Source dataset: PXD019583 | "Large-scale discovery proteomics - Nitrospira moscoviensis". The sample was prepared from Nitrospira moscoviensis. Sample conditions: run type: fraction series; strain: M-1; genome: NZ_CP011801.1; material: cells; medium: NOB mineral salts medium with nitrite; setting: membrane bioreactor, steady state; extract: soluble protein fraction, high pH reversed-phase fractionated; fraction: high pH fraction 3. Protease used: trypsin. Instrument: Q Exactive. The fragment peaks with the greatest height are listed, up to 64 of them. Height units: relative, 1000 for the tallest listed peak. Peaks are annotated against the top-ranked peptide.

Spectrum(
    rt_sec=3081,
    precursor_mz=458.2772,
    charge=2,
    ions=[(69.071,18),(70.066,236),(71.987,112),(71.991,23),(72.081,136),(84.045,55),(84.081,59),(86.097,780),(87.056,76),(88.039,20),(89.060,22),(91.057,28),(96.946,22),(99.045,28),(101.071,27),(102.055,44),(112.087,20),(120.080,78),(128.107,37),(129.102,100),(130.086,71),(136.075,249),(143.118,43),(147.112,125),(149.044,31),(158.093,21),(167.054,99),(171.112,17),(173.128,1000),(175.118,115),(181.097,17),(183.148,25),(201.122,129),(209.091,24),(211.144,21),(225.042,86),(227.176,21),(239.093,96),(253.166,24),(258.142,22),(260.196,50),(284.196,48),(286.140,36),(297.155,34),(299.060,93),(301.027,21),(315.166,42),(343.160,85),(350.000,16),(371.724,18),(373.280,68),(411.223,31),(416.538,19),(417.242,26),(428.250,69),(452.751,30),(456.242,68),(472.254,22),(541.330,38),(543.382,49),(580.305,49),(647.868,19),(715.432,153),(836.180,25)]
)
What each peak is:
147.112 → y1 +K
260.196 → y2 +I
373.280 → y3 +L
543.382 → y5 +GI
715.432 → y7 +GD
201.122 → b2 +SL
258.142 → b3 +G
129.102 → y1-18
130.086 → y1-17
173.128 → a2
143.118 → int LG-28
171.112 → int LG
227.176 → int IL
284.196 → int GIL
286.140 → int LGD
343.160 → int LGDG
84.081 → K-17 immonium
86.097 → L/I immonium
88.039 → D immonium
Peptide: SLGDGILIK 0.99
Molecular formula: C41H74N10O13 | Monoisotopic mass: 914.5437 Da | Error: -4.2 ppm | Backbone bonds with an ion: 6 of 8 | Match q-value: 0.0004 | From protein: Probable nicotinate-nucleotide pyrophosphorylase [carboxylating] (nadC, A0A0K2GD52) | Organism: Nitrospira moscoviensis | Observed mass: 914.540 Da